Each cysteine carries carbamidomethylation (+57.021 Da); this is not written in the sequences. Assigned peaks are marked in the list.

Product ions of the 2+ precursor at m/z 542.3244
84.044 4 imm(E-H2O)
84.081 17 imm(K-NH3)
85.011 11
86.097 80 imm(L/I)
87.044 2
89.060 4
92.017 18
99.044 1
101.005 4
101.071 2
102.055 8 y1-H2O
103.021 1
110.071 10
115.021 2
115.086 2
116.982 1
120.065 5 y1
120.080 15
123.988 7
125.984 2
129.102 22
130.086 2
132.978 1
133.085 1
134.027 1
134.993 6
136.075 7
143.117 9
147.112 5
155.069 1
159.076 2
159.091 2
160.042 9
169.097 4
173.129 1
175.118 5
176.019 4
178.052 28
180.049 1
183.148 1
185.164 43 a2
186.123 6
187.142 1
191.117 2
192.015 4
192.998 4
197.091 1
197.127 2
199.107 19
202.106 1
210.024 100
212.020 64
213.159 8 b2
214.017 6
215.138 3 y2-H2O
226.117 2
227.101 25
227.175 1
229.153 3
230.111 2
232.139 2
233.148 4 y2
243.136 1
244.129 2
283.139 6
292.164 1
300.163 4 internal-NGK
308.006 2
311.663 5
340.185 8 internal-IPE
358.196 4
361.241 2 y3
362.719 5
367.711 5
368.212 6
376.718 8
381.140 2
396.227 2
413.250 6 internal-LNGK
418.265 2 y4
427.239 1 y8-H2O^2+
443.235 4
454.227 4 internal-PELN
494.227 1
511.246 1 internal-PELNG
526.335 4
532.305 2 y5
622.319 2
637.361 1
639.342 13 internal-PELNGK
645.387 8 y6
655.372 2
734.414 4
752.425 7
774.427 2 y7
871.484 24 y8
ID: VIPELNGKLT, 0.95
Calculated monoisotopic mass: 1082.6336 Da
Error: +0.6 ppm
Share of listed intensity explained: 33%
Bond coverage: 8 of 9
Order not fixed by the main ion series: V1-I2

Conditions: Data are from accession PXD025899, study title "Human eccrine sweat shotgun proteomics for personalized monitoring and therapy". Origin (species): Homo sapiens. Sample details: material: eccrine sweat; clinical group: healthy. Digestion enzyme: trypsin. Spectra were acquired on Q Exactive Plus. Processing: isotope clusters collapsed and converted to charge 1; other peaks left as measured.